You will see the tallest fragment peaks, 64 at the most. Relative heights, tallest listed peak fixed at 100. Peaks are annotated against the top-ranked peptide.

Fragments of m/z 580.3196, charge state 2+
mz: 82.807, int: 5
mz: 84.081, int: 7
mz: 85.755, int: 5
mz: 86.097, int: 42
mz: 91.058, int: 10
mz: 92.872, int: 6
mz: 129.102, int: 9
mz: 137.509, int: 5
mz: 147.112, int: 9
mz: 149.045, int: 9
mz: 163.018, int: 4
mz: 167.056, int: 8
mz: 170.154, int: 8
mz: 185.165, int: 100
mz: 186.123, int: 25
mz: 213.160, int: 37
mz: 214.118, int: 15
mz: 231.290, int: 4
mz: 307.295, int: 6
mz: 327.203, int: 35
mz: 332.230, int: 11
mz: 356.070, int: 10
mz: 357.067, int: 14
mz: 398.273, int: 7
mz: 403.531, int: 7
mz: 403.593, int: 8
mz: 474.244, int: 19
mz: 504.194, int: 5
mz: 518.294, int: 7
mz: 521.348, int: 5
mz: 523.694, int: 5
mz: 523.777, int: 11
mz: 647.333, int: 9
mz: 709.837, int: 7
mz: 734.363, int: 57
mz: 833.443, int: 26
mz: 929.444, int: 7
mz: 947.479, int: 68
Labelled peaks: 147.112 y1 +K; 332.230 y3 +GK; 518.294 y5 +GE; 647.333 y6 +E; 734.363 y7 +S; 833.443 y8 +V; 947.479 y9 +N; 474.244 y9^2+; 523.777 y10^2+ +V; 213.160 b2 +LV; 327.203 b3 +N; 129.102 y1-H2O; 185.165 a2; 186.123 int GK; 214.118 int VN; 84.081 imm(K-NH3); 86.097 imm(L/I)
Likeliest peptide: LVNVSEGEGKK 99%
Molecular formula: C49H86N14O18; Calculated monoisotopic mass: 1158.6245 Da; Precursor error: +0.2 ppm; Explained intensity: 77%; Backbone bonds with an ion: 8 of 10; Species: Saccharomyces cerevisiae

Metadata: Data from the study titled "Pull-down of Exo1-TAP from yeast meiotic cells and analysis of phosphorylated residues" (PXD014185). The sample analysed here came from Saccharomyces cerevisiae. Sample details: strain: VBD2070; material: meiotic cells; genotype: ndt80 deletion, Exo1-TAP, inducible CDC5; treatment: CDC5 induction; time: 8 h 15 min in meiosis (1 h 15 min after CDC5 induction); medium: sporulation medium; extract: Exo1-TAP pull-down, excised gel band. The peptides come from proteins digested with trypsin. Instrument used: Q Exactive HF-X. Fragmentation used: HCD.